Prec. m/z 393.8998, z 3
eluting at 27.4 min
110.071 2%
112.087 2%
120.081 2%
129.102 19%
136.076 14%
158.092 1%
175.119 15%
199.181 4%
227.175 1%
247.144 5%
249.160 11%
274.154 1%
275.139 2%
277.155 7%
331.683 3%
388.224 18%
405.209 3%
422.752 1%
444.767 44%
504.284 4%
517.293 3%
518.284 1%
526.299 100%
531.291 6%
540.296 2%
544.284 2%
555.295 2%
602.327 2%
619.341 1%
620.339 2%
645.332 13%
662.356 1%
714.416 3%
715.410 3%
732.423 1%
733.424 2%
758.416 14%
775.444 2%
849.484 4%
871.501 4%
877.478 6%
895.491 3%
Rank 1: KYLITRTER
Estimated probability: 99%
Elemental formula: C52H90N16O15
Calculated monoisotopic mass: 1178.6772 Da
Precursor mass error: +0.4 ppm
Share of listed intensity explained: 79%
Observed mass: 1178.678 Da
Annotated peaks: Imm-R-NH3 at 112.087; Imm-Y at 136.076; y1-NH3 at 158.092; y1 at 175.119; internal-LI-CO at 199.181; internal-LI at 227.175; internal-YL-CO at 249.160; b2-H2O at 274.154; b2-NH3 at 275.139; internal-YL at 277.155; y5++ at 331.683; y6++ at 388.224; y3 at 405.209; y7++ at 444.767; y8-H2O++ at 517.293; y8++ at 526.299; y4-NH3 at 544.284; y5-NH3 at 645.332; y5 at 662.356; y6-NH3 at 758.416; y6 at 775.444; y7-NH3 at 871.501

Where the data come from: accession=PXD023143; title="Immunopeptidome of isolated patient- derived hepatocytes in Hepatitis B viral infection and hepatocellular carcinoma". Species sampled: Homo sapiens. Sample conditions: extract: HLA-I bound peptides (immunoprecipitation). Measurement was carried out with no protease digestion. Measured on Orbitrap Fusion Lumos (HCD).